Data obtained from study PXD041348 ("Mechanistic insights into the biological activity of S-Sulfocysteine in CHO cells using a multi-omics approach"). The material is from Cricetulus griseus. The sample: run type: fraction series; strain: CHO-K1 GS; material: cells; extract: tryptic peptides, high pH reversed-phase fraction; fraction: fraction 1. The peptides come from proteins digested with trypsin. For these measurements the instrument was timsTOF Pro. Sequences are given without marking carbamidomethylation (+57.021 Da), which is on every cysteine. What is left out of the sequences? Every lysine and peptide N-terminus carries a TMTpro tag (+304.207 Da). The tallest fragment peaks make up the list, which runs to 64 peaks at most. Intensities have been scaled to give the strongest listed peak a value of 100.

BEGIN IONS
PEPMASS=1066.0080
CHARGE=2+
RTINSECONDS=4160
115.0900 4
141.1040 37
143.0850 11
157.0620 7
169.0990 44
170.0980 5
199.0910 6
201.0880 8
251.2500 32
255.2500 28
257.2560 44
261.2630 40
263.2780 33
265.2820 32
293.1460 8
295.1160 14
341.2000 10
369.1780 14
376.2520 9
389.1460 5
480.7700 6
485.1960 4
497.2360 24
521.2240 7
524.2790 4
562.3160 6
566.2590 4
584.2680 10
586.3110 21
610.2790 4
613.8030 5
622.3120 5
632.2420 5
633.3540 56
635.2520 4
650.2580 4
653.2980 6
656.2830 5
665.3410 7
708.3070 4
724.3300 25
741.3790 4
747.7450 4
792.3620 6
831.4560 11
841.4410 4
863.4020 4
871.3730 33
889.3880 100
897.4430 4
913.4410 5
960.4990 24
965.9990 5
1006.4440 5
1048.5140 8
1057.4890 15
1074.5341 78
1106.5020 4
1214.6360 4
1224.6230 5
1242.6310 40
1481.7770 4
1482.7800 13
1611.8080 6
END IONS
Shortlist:
1) AGEAPTENPAPAAEQSSAE: high, 99%
Modified residues: only the fixed ones; Chemical formula: C82[13C]7H140N22[15N]2O36; Precursor error: -1.1 ppm; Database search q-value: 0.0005; Neutral mass: 2130.001 Da
What each peak is: 141.1040: internal-AP-CO | 169.0990: internal-AP | 201.0880: y2-H2O | 369.1780: internal-PAAE | 376.2520: b1 | 497.2360: internal-PAAEQ | 521.2240: y5 | 562.3160: b3 | 584.2680: internal-PAAEQS | 632.2420: y6-H2O | 633.3540: b4 | 650.2580: y6 | 831.4560: b6 | 871.3730: y9-H2O | 889.3880: y9 | 960.4990: b7 | 1057.4890: y11 | 1074.5341: b8 | 1214.6360: a10 | 1224.6230: b10-H2O | 1242.6310: b10 | 1481.7770: b13